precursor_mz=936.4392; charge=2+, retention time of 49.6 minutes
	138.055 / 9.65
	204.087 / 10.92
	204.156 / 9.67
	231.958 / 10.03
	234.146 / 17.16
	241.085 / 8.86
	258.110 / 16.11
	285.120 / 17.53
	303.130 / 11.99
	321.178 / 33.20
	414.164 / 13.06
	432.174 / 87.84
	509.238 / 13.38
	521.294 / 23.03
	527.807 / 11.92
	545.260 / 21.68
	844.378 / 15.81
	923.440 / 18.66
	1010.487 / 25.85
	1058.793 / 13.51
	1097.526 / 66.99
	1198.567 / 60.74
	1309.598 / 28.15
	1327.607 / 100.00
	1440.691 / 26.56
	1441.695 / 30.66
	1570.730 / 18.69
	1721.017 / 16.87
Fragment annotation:
1327.607	y12
432.174	b4
1097.526	y10
1198.567	y11
321.178	y3
1441.695	y13 13C
1309.598	y12-18
1440.691	y13
1010.487	y9
521.294	y5
545.260	b5
285.120	b3-18
234.146	y2
258.110	int(QE)
844.378	b8-18
414.164	b4-18
303.130	b3
Leading candidate: SSQEIETSSC(cam)LESLSSK
How sure: confident
Modified residues: carbamidomethylation on C10
Molecular formula: C74H126N20O34S
Error: +9.2 ppm
Explained intensity: 81%
Cleavages seen: 9 of 16
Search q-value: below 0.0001
Protein match: Signal-induced proliferation-associated 1-like protein 1 (Sipa1l1, Q8C0T5)
Position in protein: 96-112
Taxon: Mus musculus
Order not fixed by the main ion series: S1-Q3, S9-E12, S13-L14, S16-K17

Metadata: The origin of the sample is Mus musculus. The sample: material: brain tryptic digest; dose: 100 ng peptide injected. The peptides result from digestion with trypsin. Fragmentation was carried out by HCD, with Q Exactive as the instrument.